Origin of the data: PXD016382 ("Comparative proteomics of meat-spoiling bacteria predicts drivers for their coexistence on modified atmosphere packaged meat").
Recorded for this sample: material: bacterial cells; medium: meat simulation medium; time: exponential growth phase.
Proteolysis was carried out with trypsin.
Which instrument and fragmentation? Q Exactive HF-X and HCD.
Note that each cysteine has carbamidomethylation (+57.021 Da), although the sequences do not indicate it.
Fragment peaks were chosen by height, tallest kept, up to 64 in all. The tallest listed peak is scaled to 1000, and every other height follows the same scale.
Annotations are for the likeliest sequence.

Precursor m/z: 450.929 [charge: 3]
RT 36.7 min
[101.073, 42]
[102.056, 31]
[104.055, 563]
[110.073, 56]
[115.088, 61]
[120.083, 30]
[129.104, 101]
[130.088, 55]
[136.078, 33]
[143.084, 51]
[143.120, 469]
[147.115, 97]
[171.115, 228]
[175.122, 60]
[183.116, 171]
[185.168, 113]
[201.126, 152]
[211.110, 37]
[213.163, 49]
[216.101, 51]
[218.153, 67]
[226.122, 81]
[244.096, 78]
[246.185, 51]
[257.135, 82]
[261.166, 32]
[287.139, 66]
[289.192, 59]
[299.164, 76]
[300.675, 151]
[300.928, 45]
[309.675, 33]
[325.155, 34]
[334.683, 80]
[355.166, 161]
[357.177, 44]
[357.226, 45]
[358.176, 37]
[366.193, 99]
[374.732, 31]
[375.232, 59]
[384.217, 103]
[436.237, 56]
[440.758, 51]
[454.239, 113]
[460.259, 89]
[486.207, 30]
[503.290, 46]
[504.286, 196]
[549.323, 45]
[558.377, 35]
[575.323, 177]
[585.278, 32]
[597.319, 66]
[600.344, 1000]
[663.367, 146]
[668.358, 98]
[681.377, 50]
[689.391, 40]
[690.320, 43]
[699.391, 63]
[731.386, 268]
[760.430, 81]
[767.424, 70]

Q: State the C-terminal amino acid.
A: Residue: lysine (K).

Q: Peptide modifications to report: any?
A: None to report.

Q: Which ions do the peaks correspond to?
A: 101.073 a2 | 110.073 H immonium | 129.104 y1-H2O | 130.088 y1-NH3 | 147.115 y1 | 201.126 y2-NH3 | 218.153 y2 | 289.192 y3 | 436.237 b5 | 504.286 y5 | 549.323 b6 | 575.323 y6 | 663.367 b7

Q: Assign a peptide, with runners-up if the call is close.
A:
1. GAGHIINIASQAAK, almost certain

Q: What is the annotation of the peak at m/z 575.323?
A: m/z 575.323: y6, the last 6 residues (ASQAAK), charge 1+.

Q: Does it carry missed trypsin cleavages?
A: It has none.

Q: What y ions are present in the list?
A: y1, y2, y3, y5 and y6.